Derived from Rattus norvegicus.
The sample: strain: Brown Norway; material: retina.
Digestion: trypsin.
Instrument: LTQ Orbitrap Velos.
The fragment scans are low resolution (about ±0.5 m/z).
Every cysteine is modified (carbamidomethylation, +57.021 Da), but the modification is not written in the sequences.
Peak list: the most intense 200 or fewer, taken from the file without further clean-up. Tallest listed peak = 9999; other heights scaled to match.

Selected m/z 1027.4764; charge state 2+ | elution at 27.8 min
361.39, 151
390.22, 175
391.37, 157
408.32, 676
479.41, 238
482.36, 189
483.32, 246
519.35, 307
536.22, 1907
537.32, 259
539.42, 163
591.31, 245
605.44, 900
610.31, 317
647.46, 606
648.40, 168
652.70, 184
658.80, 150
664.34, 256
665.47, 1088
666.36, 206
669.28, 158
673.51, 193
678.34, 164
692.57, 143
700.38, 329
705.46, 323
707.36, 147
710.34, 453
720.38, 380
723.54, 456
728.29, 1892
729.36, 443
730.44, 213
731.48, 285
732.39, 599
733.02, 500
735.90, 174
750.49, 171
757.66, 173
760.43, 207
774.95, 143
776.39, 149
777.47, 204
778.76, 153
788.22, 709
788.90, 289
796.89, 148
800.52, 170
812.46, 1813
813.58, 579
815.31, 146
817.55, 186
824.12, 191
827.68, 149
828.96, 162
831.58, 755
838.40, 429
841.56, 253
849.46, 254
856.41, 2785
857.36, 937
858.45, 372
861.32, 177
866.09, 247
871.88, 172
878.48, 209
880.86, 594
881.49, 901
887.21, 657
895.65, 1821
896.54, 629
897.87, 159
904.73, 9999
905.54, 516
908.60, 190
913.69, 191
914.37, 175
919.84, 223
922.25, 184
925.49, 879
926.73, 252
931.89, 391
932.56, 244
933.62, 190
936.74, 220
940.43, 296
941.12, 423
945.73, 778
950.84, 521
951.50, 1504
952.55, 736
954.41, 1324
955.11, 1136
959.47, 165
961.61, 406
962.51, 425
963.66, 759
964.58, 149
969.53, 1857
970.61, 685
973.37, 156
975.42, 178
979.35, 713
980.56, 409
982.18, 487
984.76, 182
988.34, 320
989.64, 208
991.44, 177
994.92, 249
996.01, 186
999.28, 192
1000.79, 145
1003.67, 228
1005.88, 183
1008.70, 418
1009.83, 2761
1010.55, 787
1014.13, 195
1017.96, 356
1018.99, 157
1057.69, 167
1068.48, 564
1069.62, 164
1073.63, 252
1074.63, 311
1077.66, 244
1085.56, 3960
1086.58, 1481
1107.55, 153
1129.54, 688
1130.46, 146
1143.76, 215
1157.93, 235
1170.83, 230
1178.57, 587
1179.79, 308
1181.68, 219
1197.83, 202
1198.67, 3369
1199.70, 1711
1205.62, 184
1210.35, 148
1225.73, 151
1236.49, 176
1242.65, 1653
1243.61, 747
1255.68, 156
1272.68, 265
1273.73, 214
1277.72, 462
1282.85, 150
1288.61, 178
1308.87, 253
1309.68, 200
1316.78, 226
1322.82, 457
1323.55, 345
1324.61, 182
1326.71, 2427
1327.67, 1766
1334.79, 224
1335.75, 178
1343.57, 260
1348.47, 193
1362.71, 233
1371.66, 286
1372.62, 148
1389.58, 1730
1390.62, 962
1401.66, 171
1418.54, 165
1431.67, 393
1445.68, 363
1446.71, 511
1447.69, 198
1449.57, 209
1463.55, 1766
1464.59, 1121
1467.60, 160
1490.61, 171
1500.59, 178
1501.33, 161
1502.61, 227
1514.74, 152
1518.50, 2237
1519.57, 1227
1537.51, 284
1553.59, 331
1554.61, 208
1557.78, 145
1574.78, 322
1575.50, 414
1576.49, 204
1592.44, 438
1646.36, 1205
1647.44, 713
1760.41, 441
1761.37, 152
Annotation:
408.32 y3
479.41 y4
536.22 y5
665.47 y6
812.46 y7
925.49 y8
1085.56 y9
1198.67 y10
1326.71 y11
1463.55 y12
904.73 y15++
591.31 b5
728.29 b6
856.41 b7
969.53 b8
1129.54 b9
1242.65 b10
1389.58 b11
1518.50 b12
954.41 b16++
519.35 y5-NH3
1068.48 y9-NH3
1181.68 y10-NH3
1445.68 y12-H2O
1446.71 y12-NH3
1574.78 y13-H2O
895.65 y15-H2O++
710.34 b6-H2O
838.40 b7-H2O
951.50 b8-H2O
1371.66 b11-H2O
700.38 a6
537.32 y5 isotope
666.36 y6 isotope
729.36 b6 isotope
813.58 y7 isotope
857.36 b7 isotope
970.61 b8 isotope
1069.62 y9-NH3 isotope
1086.58 y9 isotope
1130.46 b9 isotope
1199.70 y10 isotope
1243.61 b10 isotope
1327.67 y11 isotope
1390.62 b11 isotope
1447.69 y12-NH3 isotope
1464.59 y12 isotope
1519.57 b12 isotope
What it could be:
1) MDSQEHKICLFEGANFK - firm
Chemical formula: C89H136N24O28S2
Monoisotopic mass: 2052.9397 Da
Mass error: -0.7 ppm
Explained intensity: 57%
Backbone bonds with an ion: 12 of 16
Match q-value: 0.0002
Protein match: Beta-crystallin B1 (Crybb1, P02523)
Stretches of unproven order: M1-D2, S3-E5, N15-F16